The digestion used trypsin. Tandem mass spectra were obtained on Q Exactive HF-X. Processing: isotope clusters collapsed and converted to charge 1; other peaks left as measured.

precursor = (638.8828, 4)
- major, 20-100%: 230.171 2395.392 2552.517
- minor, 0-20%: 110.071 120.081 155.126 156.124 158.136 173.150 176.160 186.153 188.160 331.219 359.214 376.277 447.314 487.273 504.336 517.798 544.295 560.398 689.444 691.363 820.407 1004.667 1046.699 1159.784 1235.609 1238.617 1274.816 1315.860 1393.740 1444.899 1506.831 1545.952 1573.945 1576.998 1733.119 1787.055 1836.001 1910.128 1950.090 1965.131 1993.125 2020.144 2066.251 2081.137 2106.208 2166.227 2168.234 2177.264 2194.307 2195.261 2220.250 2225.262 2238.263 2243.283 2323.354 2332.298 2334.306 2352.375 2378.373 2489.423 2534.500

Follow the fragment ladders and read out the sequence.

Neutral precursor mass: 2551.502 Da, from m/z 638.8828 at charge 4+.

Reading from the C-terminal end, the y series starts at water plus a proton (19.018):
y1 376.277: +357.259 = K(+229.16)
y2 447.314: +71.037 = A
y3 560.398: +113.084 = L/I
y4 689.444: +129.046 = E
y5 1046.699: +357.255 = K(+229.16)
y6 1159.784: +113.085 = L/I
y7 1274.816: +115.032 = D
y9 1733.119: +458.303 = tentatively K(+229.16) + T, order unknown
y? 2066.251: +333.132 = tentatively F + W, or M(+15.99) + W, order unknown
y? 2194.307: +128.056 = Q
Mass difference, last y ion to MH+: 358.20 = E with the terminal +229.16

b series from the N-terminal end, starting value H+ (1.007):
b1 359.214: +358.207 = E with the terminal +229.16
b2 487.273: +128.059 = Q
b3 544.295: +57.022 = G
b4 691.363: +147.068 = F
b5 820.407: +129.044 = E
b? 1393.740: +573.333 = a stretch that the mass alone does not identify
b? 1506.831: +113.091 = L/I
b? 1993.125: +486.294 = tentatively E + K(+229.16), order unknown
b? 2106.208: +113.083 = L/I
b? 2177.264: +71.056 = A
From the last b ion up to MH+ less water: 357.23 = K(+229.16)

From these steps alone: [+229.1629]-EQGFE(458.303 Da)DLK[+229.1629]ELAK[+229.1629]. Leu and Ile weigh the same, so both are written L.

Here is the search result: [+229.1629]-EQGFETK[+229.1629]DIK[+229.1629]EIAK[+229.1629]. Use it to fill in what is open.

458.303 = TK[+229.1629] (calculated 458.306)
The peptide's calculated mass is 2551.503 Da.

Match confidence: 0.99
Annotated peaks: 120.081 is imm. F, 230.171 is cleaved tag, 331.219 is a1, 359.214 is b1, 376.277 is y1, 447.314 is y2, 487.273 is b2, 544.295 is b3, 560.398 is y3, 689.444 is y4, 691.363 is b4, 820.407 is b5, 1046.699 is y5, 1159.784 is y6, 1274.816 is y7, 1393.740 is b8, 1506.831 is b9, 1733.119 is y9, 1965.131 is a11, 1993.125 is b11, 2066.251 is y12, 2106.208 is b12, 2177.264 is b13, 2194.307 is y13, 2552.517 is prec